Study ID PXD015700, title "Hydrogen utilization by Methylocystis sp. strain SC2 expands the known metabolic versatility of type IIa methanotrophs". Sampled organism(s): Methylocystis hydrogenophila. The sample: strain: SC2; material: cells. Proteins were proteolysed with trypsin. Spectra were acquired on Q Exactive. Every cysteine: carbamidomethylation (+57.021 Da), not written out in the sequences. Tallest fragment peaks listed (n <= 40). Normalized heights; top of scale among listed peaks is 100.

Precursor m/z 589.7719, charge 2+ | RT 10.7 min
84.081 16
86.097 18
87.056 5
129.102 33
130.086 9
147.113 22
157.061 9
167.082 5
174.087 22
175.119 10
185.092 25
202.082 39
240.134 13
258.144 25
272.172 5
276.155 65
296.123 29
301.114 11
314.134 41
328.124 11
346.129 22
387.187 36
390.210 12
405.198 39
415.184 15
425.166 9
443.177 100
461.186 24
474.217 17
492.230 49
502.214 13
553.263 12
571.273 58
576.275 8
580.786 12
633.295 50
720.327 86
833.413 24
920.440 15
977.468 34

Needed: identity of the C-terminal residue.
That is arginine (R).

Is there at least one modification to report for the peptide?
No, there is none to report.

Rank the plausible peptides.
1. NSGSLSGGESQR	0.99

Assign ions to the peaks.
175.12 y1, 390.21 y3, 576.28 y5, 633.30 y6, 720.33 y7, 833.41 y8, 920.44 y9, 977.47 y10, 202.08 b2, 328.12 b4-H2O, 87.06 a1, 174.09 a2, 240.13 int(GSL-H2O), 258.14 int(GSL), 86.10 imm(L/I)

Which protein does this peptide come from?
UvrABC system protein A (uvrA, A0A3G8M435, Methylocystis rosea), residues 524 to 535.

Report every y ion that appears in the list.
y1, y3, y5, y6, y7, y8, y9 and y10.